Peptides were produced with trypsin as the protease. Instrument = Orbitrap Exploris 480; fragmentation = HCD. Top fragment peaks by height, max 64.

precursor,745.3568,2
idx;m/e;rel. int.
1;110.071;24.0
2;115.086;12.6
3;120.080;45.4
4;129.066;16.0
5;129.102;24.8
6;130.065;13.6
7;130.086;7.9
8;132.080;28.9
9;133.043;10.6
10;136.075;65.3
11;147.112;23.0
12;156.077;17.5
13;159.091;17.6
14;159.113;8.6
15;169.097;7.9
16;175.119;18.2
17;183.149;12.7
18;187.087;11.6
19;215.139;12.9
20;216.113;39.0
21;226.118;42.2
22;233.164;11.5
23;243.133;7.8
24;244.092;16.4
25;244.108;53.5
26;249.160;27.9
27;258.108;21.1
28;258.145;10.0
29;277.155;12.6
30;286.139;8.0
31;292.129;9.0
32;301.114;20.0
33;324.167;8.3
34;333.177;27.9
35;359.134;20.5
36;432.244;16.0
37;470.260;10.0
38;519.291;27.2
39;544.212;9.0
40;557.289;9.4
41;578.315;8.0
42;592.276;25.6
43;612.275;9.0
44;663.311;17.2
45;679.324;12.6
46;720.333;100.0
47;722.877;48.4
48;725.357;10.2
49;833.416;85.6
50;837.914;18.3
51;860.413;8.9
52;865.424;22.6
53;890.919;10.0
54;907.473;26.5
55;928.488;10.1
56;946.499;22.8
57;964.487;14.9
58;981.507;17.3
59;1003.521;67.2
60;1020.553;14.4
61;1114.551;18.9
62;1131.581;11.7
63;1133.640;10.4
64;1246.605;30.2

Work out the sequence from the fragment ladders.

The precursor sits at m/z 745.3568 with charge 2+, so the neutral mass is 1488.699 Da.

y series from the C-terminal end, starting value H2O + H+ (19.018):
y1 147.112: +128.094 = K
y? 333.177: +186.065 = perhaps W, or A + D, or E + G (order unknown)
y? 432.244: +99.067 = V
y? 592.276: +160.032 = C(+57.02)
y? 663.311: +71.035 = A
y? 720.333: +57.022 = G
y? 833.416: +113.083 = L/I
y? 946.499: +113.083 = L/I
y? 1003.521: +57.022 = G
y? 1131.581: +128.060 = Q
y? 1246.605: +115.024 = D
Difference between MH+ and the last y ion: 243.10 = perhaps D + Q, or E + N, or G + W (order unknown)

b series, N-terminal end first, starting from the mass of a proton (1.007):
b2 244.108: +243.101 = perhaps D + Q, or E + N, or G + W (order unknown)
b3 359.134: +115.026 = D
b5 544.212: +185.078 = perhaps A + N, or G + Q (order unknown)

So far the sequence reads <gap 243.101>DQGLLGAC[+57.0215]V<gap 186.065>K, with masses in place of the unread parts. Mass does not tell L from I, so L stands for either.

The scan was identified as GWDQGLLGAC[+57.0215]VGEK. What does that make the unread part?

Gap 243.101 -> GW (243.101)
Gap 186.065 -> GE (186.064)
Calculated mass 1488.703 Da; observed 1488.699 Da.

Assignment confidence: 99%
Labelled peaks: 129.066 -> int. GA, 129.102 -> y1-H2O, 130.086 -> y1-NH3, 133.043 -> immonium C(cam), 147.112 -> y1, 159.091 -> immonium W, 216.113 -> a2, 244.092 -> int. DQ, 244.108 -> b2, 258.145 -> y2-H2O, 286.139 -> int. VGE, 301.114 -> int. DQG, 333.177 -> y3, 359.134 -> b3, 432.244 -> y4, 544.212 -> b5, 557.289 -> y11-H2O(2+), 592.276 -> y5, 663.311 -> y6, 720.333 -> y7, 833.416 -> y8, 928.488 -> y9-H2O, 946.499 -> y9, 1003.521 -> y10, 1114.551 -> y11-NH3, 1131.581 -> y11, 1246.605 -> y12